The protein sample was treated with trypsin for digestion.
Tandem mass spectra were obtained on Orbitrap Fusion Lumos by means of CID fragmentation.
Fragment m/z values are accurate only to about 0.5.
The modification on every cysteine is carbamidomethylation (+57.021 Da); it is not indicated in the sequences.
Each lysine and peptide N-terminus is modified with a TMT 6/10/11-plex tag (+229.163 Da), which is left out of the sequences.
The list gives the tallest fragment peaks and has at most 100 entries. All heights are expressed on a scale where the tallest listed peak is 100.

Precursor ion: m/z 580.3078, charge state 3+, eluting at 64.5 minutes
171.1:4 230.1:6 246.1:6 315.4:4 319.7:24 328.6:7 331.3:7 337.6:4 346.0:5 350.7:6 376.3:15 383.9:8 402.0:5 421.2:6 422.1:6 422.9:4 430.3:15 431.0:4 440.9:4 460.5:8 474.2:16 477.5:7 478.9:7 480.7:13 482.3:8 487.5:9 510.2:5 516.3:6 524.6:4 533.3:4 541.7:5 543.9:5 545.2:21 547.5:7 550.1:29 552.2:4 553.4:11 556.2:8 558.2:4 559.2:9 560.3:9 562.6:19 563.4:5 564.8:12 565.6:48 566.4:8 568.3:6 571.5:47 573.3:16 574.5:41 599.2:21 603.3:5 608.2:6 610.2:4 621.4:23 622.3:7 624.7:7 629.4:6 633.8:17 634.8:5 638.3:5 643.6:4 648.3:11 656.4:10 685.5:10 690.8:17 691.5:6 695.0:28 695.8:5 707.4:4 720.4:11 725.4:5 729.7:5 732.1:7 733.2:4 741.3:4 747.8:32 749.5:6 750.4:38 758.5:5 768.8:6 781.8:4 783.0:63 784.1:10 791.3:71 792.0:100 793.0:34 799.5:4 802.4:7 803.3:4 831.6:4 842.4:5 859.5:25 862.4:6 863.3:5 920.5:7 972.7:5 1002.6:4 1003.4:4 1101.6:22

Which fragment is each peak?
m/z 638.3: y4
m/z 319.7: y4++
m/z 440.9: y6++
m/z 533.3: y8++
m/z 690.8: y11++
m/z 573.3: b3
m/z 802.4: b5
m/z 859.5: b6
m/z 430.3: b6++
m/z 972.7: b7
m/z 1101.6: b8
m/z 783.0: b11++
m/z 474.2: y3-NH3
m/z 621.4: y4-NH3
m/z 750.4: y5-NH3
m/z 656.4: b4-H2O
m/z 545.2: a3
m/z 460.5: b2 or y7-H2O++
m/z 574.5: precursor-H2O+++
m/z 622.3: y4-NH3 isotope
m/z 803.3: b5 isotope

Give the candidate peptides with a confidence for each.
1. ETLTQGLEFCRR (prob. 0.99)

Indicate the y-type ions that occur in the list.
y4, y6, y8 and y11.

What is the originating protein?
Lanosterol synthase (LSS, P48449), residues 558 to 569.

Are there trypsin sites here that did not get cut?
No cut occurred after R11, so the count is 1.

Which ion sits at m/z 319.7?
It is y4++ at m/z 319.7: the last 4 residues (FCRR), charge 2+.